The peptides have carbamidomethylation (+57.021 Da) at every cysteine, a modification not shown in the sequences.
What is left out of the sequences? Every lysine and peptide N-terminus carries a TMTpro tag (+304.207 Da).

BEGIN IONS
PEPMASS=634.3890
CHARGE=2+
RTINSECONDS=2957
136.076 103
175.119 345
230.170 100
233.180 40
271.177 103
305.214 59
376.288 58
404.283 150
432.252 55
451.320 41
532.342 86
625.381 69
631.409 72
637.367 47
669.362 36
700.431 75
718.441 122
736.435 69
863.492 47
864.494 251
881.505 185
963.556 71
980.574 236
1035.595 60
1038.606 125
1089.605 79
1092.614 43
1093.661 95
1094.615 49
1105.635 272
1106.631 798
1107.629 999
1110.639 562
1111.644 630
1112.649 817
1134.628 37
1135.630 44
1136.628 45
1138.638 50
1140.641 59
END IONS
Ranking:
1. VQVSYVIR (prob. 99%)
Mods: only the fixed ones | Error: +1.1 ppm | Intensity explained: 31% | Cleavages seen: 7 of 7 | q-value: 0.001 | Protein match: WD repeat-containing protein 48 (Wdr48, Q8BH57) | Protein positions: 15-22 | Observed mass: 1266.763 Da
Ion assignments: 175.119: y1; 864.494: y7; 980.574: b6; 881.505: b5; 404.283: b1; 718.441: b4; 136.076: imm. Y; 271.177: y2-NH3; 1093.661: b7; 532.342: b2; 700.431: b4-H2O; 631.409: b3; 963.556: b6-NH3; 736.435: y6; 625.381: precursor-H2O 2+; 305.214: intact tag; 376.288: a1; 637.367: y5; 863.492: b5-H2O

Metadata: Species of origin: Mus musculus. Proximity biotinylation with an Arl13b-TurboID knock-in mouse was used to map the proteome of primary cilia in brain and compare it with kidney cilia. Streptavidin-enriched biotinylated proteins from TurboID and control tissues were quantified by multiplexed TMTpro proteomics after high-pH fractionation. Conditions of this sample: extract: streptavidin-enriched biotinylated proteins; fraction: fraction 8. The enzyme used for digestion was trypsin. The spectra were recorded with HCD fragmentation.